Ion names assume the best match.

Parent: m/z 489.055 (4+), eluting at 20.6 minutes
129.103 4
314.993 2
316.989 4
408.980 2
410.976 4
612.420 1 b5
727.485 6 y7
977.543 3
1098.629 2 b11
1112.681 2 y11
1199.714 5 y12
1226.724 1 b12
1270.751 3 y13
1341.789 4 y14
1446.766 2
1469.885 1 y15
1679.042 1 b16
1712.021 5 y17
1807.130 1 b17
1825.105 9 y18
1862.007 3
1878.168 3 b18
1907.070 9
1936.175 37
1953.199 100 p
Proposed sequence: KLNKKAASGEAKPKVKKAG
Match confidence: 0.99
Modified residues: none; Matched intensity: 67%; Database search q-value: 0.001; Protein: Histone H1.2 (H1-2, P16403); Protein positions: 106-124; Species: Homo sapiens; Precursor neutral mass: 1952.191 Da

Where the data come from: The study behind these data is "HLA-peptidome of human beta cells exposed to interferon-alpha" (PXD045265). Biological source: Homo sapiens. Sample conditions: strain: ECN90 beta-cell line; material: pancreatic beta cells; treatment: interferon-alpha; fraction: odd HPLC fractions pool. Digestion: none; peptides measured without protease treatment. These spectra were measured on Q Exactive HF.